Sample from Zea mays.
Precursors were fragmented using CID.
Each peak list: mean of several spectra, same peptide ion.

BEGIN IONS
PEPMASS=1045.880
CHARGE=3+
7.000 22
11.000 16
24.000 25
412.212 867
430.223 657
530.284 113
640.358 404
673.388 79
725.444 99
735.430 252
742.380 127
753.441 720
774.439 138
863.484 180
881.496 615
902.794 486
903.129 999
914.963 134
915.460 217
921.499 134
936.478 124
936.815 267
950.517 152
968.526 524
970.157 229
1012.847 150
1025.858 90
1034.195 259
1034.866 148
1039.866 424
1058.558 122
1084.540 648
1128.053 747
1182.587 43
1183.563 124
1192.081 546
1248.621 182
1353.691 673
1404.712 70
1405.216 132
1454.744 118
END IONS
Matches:
1. VQTTPLLQSPQNPTFYYVHFTGLTVGAR (90%)
Modifications: none
Elemental formula: C145H219N37O41
Theoretical neutral mass: 3134.6189 Da
Intensity explained: 81%
Bonds covered: 15 of 27
Fragment matches: y7 673.388, y8 +T 774.439, y9 +F 921.499, y10 +H 1058.558, y13++ +YYV 742.380, y16++ +PTF 914.963, y19++ +PQN 1084.540, y20++ +S 1128.053, y21++ +Q 1192.081, y22++ +L 1248.621, y24++ +PL 1353.691, y25+++ +T 936.478, y26++ +T 1454.744, y26+++ 970.157, y27+++ +Q 1012.847, b4 430.223, b6 +PL 640.358, b7 +L 753.441, b8 +Q 881.496, b9 +S 968.526, b13 1404.712, y21-NH3++ 1183.563, b4-H2O 412.212, b7-H2O 735.430, b8-H2O 863.484, b9-H2O 950.517, a7 725.444, prec-H2O+++ 1039.866, y16++ isotope 915.460, y25+++ isotope 936.815